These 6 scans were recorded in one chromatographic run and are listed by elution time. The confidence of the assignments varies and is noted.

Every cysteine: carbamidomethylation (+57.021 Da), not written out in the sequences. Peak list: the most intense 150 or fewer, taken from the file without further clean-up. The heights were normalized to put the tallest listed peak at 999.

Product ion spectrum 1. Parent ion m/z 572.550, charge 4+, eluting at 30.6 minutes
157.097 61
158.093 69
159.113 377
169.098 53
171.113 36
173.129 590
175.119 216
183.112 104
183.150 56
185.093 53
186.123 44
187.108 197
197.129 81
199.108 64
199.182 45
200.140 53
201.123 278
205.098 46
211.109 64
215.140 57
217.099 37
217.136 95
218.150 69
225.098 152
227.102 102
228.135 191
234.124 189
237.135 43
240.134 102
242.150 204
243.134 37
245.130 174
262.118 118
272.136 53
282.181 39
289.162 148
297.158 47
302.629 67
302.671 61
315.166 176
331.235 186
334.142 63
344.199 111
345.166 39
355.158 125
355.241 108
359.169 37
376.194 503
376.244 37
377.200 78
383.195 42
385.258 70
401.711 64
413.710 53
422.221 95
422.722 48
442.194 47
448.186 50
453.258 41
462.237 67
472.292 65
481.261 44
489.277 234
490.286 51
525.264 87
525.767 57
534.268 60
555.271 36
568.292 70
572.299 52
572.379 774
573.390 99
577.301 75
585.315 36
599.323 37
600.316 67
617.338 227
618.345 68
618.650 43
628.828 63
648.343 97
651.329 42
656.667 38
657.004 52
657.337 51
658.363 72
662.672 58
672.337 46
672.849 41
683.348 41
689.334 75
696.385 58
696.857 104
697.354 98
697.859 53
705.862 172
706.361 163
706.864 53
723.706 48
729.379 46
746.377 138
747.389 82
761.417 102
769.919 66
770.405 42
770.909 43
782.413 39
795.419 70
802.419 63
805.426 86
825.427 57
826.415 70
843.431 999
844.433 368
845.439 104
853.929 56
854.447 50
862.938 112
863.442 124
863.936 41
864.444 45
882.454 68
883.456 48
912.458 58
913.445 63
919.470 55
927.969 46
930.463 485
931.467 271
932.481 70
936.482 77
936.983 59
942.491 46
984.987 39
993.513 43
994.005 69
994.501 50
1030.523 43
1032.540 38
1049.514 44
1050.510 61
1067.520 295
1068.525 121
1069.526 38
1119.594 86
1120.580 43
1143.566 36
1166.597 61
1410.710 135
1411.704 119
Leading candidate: VSLNFGEKPFVHSPEQISGGR at M+2 (near certain)
Molecular formula: C102H157N29O31
Neutral mass: 2286.171 Da (M+2 peak)
Stretches of unproven order: G6-E7, P9-F10
Ions assigned:
| m/z | ion |
|---|---|
| 157.097 | internal SP-28 |
| 158.093 | y1-17 |
| 159.113 | a2 |
| 169.098 | b2-18 |
| 173.129 | internal SL-28 |
| 175.119 | y1 |
| 183.112 | internal SL-18 |
| 185.093 | internal SP |
| 187.108 | b2 |
| 199.108 | internal PE-28 |
| 200.140 | internal LN-28 |
| 201.123 | internal SL |
| 205.098 | internal FG |
| 217.136 | internal PF-28 |
| 225.098 | internal HS |
| 227.102 | internal PE |
| 228.135 | internal LN |
| 234.124 | internal NF-28 |
| 237.135 | internal VH |
| 242.150 | internal QI |
| 245.130 | internal PF |
| 262.118 | internal NF |
| 272.136 | y3-17 |
| 282.181 | b3-18 |
| 289.162 | y3 |
| 297.158 | internal SLN-18 |
| 315.166 | internal SLN |
| 334.142 | internal FGE |
| 344.199 | internal PFV |
| 359.169 | y4-17 |
| 376.194 | y4 |
| 377.200 | y4 13C |
| 413.710 | y8-17^2 |
| 422.221 | y8^2 |
| 422.722 | y8^2 13C |
| 442.194 | internal SPEQ |
| 448.186 | internal NFGE |
| 462.237 | internal SLNF |
| 472.292 | internal KPFV |
| 489.277 | y5 |
| 525.264 | y10-18^2 |
| 525.767 | y10-18^2 13C |
| 534.268 | y10^2 |
| 568.292 | internal PFVHS |
| 599.323 | y6-18 |
| 600.316 | b6-18 |
| 617.338 | y6 |
| 618.345 | y6 13C |
| 662.672 | y18^3 |
| 696.857 | y13-18^2 |
| 697.354 | y13-18^2 13C |
| 697.859 | y13-18^2 13C2 |
| 705.862 | y13^2 |
| 706.361 | y13^2 13C |
| 706.864 | y13^2 13C2 |
| 729.379 | y20^3 |
| 746.377 | y7 |
| 769.919 | y14^2 |
| 770.405 | b14^2 |
| 770.909 | b14^2 13C |
| 825.427 | y8-18 |
| 826.415 | y8-17 |
| 843.431 | y8 |
| 844.433 | y8 13C |
| 845.439 | y8 13C2 |
| 853.929 | y16-18^2 |
| 862.938 | y16^2 |
| 863.442 | y16^2 13C |
| 863.936 | y16^2 13C2 |
| 864.444 | y16^2 13C3 |
| 912.458 | y9-18 |
| 913.445 | y9-17 |
| 927.969 | y17-17^2 |
| 930.463 | y9 |
| 931.467 | y9 13C |
| 936.482 | y17^2 |
| 936.983 | y17^2 13C |
| 984.987 | y18-17^2 |
| 993.513 | y18^2 |
| 1049.514 | y10-18 |
| 1050.510 | y10-17 |
| 1067.520 | y10 |
| 1068.525 | y10 13C |
| 1069.526 | y10 13C2 |
| 1119.594 | b10 |
| 1166.597 | y11 |
| 1410.710 | y13 |
| 1411.704 | y13 13C |

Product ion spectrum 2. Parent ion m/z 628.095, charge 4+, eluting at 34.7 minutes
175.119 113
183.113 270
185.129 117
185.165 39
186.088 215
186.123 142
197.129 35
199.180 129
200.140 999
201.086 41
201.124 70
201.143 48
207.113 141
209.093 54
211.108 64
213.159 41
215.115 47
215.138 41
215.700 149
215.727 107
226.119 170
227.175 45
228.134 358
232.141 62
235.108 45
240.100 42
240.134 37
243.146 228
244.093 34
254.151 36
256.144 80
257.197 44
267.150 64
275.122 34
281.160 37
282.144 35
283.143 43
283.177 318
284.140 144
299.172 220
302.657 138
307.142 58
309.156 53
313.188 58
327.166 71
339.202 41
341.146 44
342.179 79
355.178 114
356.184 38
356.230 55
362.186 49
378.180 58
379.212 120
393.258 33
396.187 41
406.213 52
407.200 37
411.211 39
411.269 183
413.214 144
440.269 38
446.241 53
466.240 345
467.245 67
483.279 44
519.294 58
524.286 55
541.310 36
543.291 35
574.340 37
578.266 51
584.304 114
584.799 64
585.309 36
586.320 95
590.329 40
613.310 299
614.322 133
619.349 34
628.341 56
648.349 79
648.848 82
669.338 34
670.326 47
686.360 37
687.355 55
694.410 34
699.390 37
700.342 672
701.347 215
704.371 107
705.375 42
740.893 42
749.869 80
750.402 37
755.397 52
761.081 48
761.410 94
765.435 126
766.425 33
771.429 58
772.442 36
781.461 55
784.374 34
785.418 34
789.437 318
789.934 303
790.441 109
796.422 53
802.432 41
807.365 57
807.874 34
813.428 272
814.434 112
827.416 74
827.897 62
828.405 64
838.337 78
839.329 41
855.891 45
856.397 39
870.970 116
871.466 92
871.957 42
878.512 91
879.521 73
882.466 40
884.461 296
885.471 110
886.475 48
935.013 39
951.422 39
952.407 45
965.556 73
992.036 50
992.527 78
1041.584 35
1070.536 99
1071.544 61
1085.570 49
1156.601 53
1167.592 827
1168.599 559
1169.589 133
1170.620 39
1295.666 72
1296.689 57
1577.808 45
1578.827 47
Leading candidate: NLNAINKYPGKKPWALSFSFGR at M+1 (near certain)
Molecular formula: C118H178N32O29
Neutral mass: 2508.351 Da (M+1 peak)
Stretches of unproven order: N1-L2, P9-G10
Ions assigned:
| m/z | ion |
|---|---|
| 175.119 | y1 |
| 183.113 | internal LS-18 |
| 185.129 | internal AI |
| 186.088 | internal NA |
| 186.123 | internal GK |
| 200.140 | a2 |
| 201.124 | internal LS |
| 201.143 | a2 13C |
| 207.113 | internal SF-28 |
| 211.108 | b2-17 |
| 215.115 | y2-17 |
| 228.134 | b2 |
| 232.141 | y2 |
| 235.108 | internal SF |
| 243.146 | internal NK |
| 256.144 | internal PW-28 |
| 257.197 | internal KK |
| 283.177 | internal PGK |
| 284.140 | internal PW |
| 299.172 | internal LNA |
| 342.179 | b3 |
| 355.178 | internal PWA |
| 356.184 | internal PWA 13C |
| 356.230 | internal INK |
| 362.186 | y3-17 |
| 379.212 | y3 |
| 396.187 | b4-17 |
| 411.269 | internal PGKK |
| 413.214 | b4 |
| 446.241 | internal KYPG |
| 466.240 | y4 |
| 467.245 | y4 13C |
| 519.294 | internal INKY |
| 543.291 | b10^2 |
| 584.304 | y10^2 |
| 613.310 | y5 |
| 648.349 | y11^2 |
| 648.848 | y11^2 13C |
| 699.390 | y18^3 |
| 700.342 | y6 |
| 701.347 | y6 13C |
| 761.081 | y20^3 |
| 761.410 | y20^3 13C |
| 789.437 | y14^2 |
| 789.934 | y14^2 13C |
| 790.441 | y14^2 13C2 |
| 813.428 | y7 |
| 814.434 | y7 13C |
| 870.970 | y15^2 |
| 871.466 | y15^2 13C |
| 884.461 | y8 |
| 885.471 | y8 13C |
| 886.475 | y8 13C2 |
| 935.013 | y16^2 |
| 992.036 | y17^2 |
| 1070.536 | y9 |
| 1071.544 | y9 13C |
| 1085.570 | b10 |
| 1167.592 | y10 |
| 1168.599 | y10 13C |

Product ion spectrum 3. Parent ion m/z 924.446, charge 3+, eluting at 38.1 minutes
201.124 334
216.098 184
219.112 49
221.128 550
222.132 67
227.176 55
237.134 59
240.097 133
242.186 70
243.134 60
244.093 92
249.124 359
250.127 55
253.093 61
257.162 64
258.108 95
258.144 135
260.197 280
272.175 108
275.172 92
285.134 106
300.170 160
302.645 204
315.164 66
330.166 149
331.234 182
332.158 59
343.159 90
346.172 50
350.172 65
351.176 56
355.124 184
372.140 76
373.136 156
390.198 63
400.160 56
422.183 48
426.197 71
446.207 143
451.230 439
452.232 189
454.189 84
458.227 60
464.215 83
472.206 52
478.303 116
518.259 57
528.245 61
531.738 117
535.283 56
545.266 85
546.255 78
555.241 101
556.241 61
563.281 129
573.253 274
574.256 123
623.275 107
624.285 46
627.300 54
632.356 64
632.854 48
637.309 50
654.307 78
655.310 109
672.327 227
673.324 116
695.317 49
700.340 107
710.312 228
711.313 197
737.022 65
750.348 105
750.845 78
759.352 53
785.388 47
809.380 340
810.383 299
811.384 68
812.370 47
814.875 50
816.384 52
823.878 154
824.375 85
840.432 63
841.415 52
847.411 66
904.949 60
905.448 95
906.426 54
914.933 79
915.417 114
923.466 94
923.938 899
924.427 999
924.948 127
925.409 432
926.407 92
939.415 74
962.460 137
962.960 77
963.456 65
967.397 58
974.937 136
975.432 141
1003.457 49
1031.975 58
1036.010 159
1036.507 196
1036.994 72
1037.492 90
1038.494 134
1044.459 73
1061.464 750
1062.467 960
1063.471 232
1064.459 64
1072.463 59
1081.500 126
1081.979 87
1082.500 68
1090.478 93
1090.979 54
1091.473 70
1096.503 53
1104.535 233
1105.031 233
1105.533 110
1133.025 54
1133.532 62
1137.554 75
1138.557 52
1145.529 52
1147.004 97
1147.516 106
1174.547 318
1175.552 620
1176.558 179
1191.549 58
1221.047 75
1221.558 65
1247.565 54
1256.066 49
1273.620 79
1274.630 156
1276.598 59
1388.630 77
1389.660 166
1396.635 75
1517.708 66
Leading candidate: TFTNVHFDEGTEELRNDSSLFALK at M+1 (near certain)
Molecular formula: C122H184N32O42
Neutral mass: 2770.316 Da (M+1 peak)
Stretches of unproven order: T1-F2, G10-E13, L14-D17, L23-K24
Ions assigned:
| m/z | ion |
|---|---|
| 221.128 | a2 |
| 222.132 | a2 13C |
| 242.186 | y2-18 |
| 249.124 | b2 |
| 250.127 | b2 13C |
| 260.197 | y2 |
| 315.164 | internal TNV |
| 331.234 | y3 |
| 332.158 | b3-18 |
| 350.172 | b3 |
| 351.176 | internal NVH |
| 400.160 | internal HFD |
| 446.207 | b4-18 |
| 464.215 | b4 |
| 478.303 | y4 |
| 545.266 | b5-18 |
| 546.255 | b5-17 |
| 563.281 | b5 |
| 632.356 | y11^2 |
| 632.854 | y11^2 13C |
| 700.340 | b6 |
| 840.432 | y15^2 |
| 841.415 | y22^3 |
| 847.411 | b7 |
| 904.949 | y16^2 |
| 905.448 | y16^2 13C |
| 962.460 | y17^2 |
| 962.960 | y17^2 13C |
| 963.456 | y17^2 13C2 |
| 1003.457 | b17^2 |
| 1036.010 | y18^2 |
| 1036.507 | y18^2 13C |
| 1081.979 | b19-17^2 |
| 1090.478 | b19^2 |
| 1090.979 | b19^2 13C |
| 1091.473 | b19^2 13C2 |
| 1104.535 | y19^2 |
| 1105.031 | y19^2 13C |
| 1105.533 | y19^2 13C2 |
| 1247.565 | b22-17^2 |
| 1256.066 | b22^2 |

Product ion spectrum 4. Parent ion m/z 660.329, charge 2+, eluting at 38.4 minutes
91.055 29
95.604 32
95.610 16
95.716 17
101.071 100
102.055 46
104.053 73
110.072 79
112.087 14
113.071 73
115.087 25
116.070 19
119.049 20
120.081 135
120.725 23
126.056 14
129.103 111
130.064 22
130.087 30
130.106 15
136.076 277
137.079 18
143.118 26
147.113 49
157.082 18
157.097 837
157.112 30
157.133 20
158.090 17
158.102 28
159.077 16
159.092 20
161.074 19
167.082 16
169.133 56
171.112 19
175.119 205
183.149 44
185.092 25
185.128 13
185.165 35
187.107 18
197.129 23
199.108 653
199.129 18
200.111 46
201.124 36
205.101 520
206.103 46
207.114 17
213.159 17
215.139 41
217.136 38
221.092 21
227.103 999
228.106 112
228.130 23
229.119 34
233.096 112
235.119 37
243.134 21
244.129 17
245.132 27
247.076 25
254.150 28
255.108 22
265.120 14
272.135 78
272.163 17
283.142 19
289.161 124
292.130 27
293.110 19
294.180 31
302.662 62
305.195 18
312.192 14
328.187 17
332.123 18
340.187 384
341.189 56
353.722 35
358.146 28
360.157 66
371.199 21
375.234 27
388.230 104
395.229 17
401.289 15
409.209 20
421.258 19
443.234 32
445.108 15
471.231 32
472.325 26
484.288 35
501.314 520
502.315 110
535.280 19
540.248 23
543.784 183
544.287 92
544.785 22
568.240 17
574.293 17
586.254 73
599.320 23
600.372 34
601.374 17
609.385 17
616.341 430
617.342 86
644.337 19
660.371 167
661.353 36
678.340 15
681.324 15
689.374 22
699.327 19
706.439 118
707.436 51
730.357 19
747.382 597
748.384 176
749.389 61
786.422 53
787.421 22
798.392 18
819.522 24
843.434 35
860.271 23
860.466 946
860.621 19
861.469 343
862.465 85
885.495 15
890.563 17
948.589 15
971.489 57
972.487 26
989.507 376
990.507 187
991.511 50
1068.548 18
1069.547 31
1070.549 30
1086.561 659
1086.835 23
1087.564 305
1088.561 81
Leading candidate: TMPELMDLVNR at M+1 (near certain)
Molecular formula: C55H95N15O18S2
Neutral mass: 1318.643 Da (M+1 peak)
Stretches of unproven order: T1-M2
Ions assigned:
| m/z | ion |
|---|---|
| 102.055 | imm. E |
| 104.053 | imm. M |
| 112.087 | imm. R-17 |
| 158.090 | y1-17 |
| 175.119 | y1 |
| 185.165 | internal LV-28 |
| 199.108 | internal PE-28 |
| 200.111 | internal PE-28 13C |
| 201.124 | internal DL-28 |
| 205.101 | a2 |
| 206.103 | a2 13C |
| 213.159 | internal LV |
| 215.139 | internal EL-28 |
| 217.136 | internal LM-28 |
| 227.103 | internal PE |
| 228.106 | internal PE 13C |
| 229.119 | internal DL |
| 233.096 | b2 |
| 243.134 | internal EL |
| 245.132 | internal LM |
| 247.076 | internal MD |
| 272.135 | y2-17 |
| 289.161 | y2 |
| 328.187 | internal DLV |
| 340.187 | internal PEL |
| 341.189 | internal PEL 13C |
| 358.146 | internal MPE |
| 360.157 | internal LMD |
| 388.230 | y3 |
| 484.288 | y4-17 |
| 501.314 | y4 |
| 502.315 | y4 13C |
| 543.784 | y9^2 |
| 544.287 | y9^2 13C |
| 544.785 | y9^2 13C2 |
| 586.254 | internal PELMD |
| 599.320 | y5-17 |
| 616.341 | y5 |
| 617.342 | y5 13C |
| 730.357 | y6-17 |
| 747.382 | y6 |
| 748.384 | y6 13C |
| 749.389 | y6 13C2 |
| 843.434 | y7-17 |
| 860.466 | y7 |
| 861.469 | y7 13C |
| 862.465 | y7 13C2 |
| 971.489 | y8-18 |
| 972.487 | y8-18 13C |
| 989.507 | y8 |
| 990.507 | y8 13C |
| 991.511 | y8 13C2 |
| 1068.548 | y9-18 |
| 1069.547 | y9-18 13C |
| 1070.549 | y9-18 13C2 |
| 1086.561 | y9 |
| 1087.564 | y9 13C |
| 1088.561 | y9 13C2 |

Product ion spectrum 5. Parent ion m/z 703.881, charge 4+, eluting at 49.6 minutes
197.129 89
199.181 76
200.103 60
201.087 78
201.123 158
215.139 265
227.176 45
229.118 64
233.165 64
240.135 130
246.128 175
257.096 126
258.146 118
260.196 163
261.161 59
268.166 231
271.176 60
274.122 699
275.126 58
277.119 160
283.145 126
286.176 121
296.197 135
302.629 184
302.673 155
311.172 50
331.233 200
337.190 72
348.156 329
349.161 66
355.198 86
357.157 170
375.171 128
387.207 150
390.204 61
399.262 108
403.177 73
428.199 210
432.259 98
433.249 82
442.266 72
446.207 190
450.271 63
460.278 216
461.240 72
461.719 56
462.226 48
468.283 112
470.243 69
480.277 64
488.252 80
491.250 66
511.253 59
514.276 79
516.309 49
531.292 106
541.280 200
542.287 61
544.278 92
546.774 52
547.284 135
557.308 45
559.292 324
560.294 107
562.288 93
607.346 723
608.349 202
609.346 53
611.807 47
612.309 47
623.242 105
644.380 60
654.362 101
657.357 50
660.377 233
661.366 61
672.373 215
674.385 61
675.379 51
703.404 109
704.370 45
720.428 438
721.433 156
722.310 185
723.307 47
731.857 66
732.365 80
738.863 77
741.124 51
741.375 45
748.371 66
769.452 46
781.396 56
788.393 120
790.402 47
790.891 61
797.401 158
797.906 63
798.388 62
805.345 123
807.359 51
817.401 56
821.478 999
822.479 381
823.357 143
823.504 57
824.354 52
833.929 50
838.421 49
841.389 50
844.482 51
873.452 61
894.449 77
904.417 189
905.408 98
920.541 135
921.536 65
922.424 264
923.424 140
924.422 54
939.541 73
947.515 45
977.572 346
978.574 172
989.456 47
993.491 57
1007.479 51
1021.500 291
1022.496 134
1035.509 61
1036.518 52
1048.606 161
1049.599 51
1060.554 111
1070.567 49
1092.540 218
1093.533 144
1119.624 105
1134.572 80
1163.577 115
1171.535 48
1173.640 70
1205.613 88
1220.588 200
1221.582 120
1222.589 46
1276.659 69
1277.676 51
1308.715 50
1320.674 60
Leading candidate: ICLTALPSGEDHVTVVAAGVTLFEALK at M+1 (near certain)
Molecular formula: C126H207N31O39S
Neutral mass: 2811.495 Da (M+1 peak)
Stretches of unproven order: I1-C2, P7-V15, V16-A17, L26-K27
Ions assigned:
| m/z | ion |
|---|---|
| 197.129 | internal LT-18 |
| 200.103 | internal AAG |
| 201.087 | internal EA |
| 201.123 | internal VT |
| 215.139 | internal LT |
| 233.165 | internal LF-28 |
| 240.135 | internal GVT-18 |
| 246.128 | a2 |
| 258.146 | internal GVT |
| 260.196 | y2 |
| 261.161 | internal LF |
| 268.166 | internal LTA-18 |
| 274.122 | b2 |
| 275.126 | b2 13C |
| 277.119 | internal FE |
| 286.176 | internal LTA |
| 331.233 | y3 |
| 348.156 | internal FEA |
| 349.161 | internal FEA 13C |
| 355.198 | internal LPSG |
| 357.157 | internal CLT-18 |
| 375.171 | internal CLT |
| 387.207 | b3 |
| 390.204 | internal LFE |
| 399.262 | internal LTAL |
| 442.266 | y4-18 |
| 446.207 | internal CLTA |
| 460.278 | y4 |
| 461.240 | internal LFEA |
| 470.243 | b4-18 |
| 480.277 | y9-18^2 |
| 488.252 | b4 |
| 491.250 | internal TLFE |
| 531.292 | a5 |
| 541.280 | b5-18 |
| 542.287 | b5-18 13C |
| 559.292 | b5 |
| 560.294 | b5 13C |
| 607.346 | y5 |
| 608.349 | y5 13C |
| 623.242 | internal PSGEDH |
| 644.380 | a6 |
| 654.362 | b6-18 |
| 672.373 | b6 |
| 720.428 | y6 |
| 721.433 | y6 13C |
| 738.863 | b14-18^2 |
| 788.393 | b15-18^2 |
| 797.401 | b15^2 |
| 797.906 | b15^2 13C |
| 821.478 | y7 |
| 822.479 | y7 13C |
| 873.452 | b17-18^2 |
| 920.541 | y8 |
| 921.536 | y8 13C |
| 977.572 | y9 |
| 978.574 | y9 13C |
| 1048.606 | y10 |
| 1070.567 | y21^2 |
| 1276.659 | b25^2 |

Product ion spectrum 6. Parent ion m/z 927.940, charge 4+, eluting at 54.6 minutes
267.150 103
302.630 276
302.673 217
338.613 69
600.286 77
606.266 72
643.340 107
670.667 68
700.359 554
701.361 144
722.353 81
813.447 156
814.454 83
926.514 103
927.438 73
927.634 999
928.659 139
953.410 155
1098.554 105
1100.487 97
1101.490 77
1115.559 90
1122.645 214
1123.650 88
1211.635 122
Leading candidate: GHADIVECAFVECDVAETEFFASPVLLGPNGVEK at M+2 (toss-up)
Neutral mass: 3707.731 Da (M+2 peak)
Ions assigned:
| m/z | ion |
|---|---|
| 600.286 | b11^2 |
| 643.340 | y6 |
| 700.359 | y7 |
| 701.361 | y7 13C |
| 722.353 | b7 |
| 813.447 | y8 |
| 814.454 | y8 13C |
| 927.438 | parent^4 |
| 953.410 | b9 |
| 1100.487 | b10 |
| 1101.490 | b10 13C |
| 1122.645 | y11 |
| 1123.650 | y11 13C |

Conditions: The sample material stems from Echinococcus multilocularis. Sample details: material: metacestode vesicle tissue; method: nanoLC C18, Q Exactive, data-dependent label-free. The digestion used trypsin. Fragmentation | HCD.